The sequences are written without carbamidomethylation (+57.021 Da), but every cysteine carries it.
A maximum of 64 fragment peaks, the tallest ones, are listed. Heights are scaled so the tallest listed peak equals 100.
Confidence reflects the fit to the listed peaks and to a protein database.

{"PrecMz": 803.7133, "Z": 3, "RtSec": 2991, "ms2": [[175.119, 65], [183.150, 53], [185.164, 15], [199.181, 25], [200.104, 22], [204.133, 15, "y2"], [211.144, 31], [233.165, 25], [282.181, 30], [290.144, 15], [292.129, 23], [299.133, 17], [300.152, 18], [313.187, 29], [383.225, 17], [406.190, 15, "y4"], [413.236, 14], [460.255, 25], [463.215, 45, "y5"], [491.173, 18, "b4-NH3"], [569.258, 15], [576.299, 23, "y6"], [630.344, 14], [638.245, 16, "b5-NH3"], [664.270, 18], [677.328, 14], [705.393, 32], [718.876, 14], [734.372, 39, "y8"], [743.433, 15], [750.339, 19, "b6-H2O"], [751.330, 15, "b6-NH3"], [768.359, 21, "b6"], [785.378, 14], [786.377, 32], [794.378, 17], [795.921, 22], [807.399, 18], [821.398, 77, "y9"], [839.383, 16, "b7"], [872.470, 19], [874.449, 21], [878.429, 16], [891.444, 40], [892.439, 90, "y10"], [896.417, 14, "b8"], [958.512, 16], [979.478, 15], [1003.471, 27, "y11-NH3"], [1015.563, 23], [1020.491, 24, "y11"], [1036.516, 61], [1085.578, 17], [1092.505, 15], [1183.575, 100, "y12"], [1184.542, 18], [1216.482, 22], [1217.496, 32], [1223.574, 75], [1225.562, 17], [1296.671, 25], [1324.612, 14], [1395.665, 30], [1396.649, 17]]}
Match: QSEYFLAGSATAYQASGTLGSDGK
Assignment confidence: 99%
Modifications: none; Chemical formula: C104H157N27O39; Theoretical neutral mass: 2408.1132 Da; Explained intensity: 33%; Protein match: Alpha/beta hydrolase domain-containing protein (FRAAL0319, Q0RTV3); Residues: 80-103; Protein's organism: Frankia alni; Observed mass: 2408.118 Da

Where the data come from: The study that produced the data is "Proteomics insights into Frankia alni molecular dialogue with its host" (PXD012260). Sample: Frankia alni ACN14a. The sample: strain: ACN14a. The proteins were cleaved with trypsin. Which instrument? Q Exactive.